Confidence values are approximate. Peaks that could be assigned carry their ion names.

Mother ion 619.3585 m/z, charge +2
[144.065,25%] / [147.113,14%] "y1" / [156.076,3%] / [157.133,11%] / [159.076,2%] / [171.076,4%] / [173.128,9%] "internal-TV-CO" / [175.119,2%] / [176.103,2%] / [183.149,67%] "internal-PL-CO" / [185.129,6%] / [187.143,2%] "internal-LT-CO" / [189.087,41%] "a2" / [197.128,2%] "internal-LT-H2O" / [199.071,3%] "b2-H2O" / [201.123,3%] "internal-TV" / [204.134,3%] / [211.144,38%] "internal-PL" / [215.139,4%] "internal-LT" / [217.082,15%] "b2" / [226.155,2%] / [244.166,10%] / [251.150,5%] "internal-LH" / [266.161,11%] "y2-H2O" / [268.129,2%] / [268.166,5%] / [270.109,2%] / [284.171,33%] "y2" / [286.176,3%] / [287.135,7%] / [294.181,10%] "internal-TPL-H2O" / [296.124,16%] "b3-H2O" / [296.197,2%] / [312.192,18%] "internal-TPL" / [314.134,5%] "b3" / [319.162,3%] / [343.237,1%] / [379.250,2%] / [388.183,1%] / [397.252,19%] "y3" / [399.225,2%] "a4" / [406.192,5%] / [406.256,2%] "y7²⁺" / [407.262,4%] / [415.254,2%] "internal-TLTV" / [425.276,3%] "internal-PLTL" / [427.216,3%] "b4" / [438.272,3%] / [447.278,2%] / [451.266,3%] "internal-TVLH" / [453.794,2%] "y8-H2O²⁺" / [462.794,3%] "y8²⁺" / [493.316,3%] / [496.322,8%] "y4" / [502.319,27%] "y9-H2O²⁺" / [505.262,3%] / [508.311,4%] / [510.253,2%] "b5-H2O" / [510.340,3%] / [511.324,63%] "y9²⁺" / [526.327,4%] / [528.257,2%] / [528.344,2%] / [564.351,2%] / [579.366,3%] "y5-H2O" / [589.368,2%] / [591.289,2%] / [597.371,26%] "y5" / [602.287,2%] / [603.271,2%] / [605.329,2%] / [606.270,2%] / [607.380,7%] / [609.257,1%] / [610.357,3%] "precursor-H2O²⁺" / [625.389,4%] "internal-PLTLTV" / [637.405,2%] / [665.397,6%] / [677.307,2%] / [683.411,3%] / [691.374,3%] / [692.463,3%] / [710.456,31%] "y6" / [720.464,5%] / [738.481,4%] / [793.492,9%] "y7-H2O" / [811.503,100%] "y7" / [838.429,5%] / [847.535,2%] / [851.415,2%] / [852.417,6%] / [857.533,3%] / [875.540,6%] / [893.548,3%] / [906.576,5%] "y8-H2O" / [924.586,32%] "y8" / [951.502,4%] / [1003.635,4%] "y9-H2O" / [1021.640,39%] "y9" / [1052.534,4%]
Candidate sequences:
* DTPLTLTVLHK: near certain
Share of listed intensity explained: 76% | Backbone bonds with an ion: 9 of 10 | Protein: Corticosteroid-binding globulin (Serpina6, Q06770) | Protein positions: 330-340 | Order not fixed by the main ion series: D1-T2

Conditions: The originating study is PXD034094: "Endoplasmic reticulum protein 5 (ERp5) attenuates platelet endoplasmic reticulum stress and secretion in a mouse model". The origin of the sample is Mus musculus. Experimental condition: genotype: wild type; material: platelet releasate; treatment: thrombin 0.5 U/ml; time: 5 min; sex: male. Proteolytic enzyme: trypsin. The peptide ions were fragmented by HCD; the mass spectrometer was Q Exactive HF.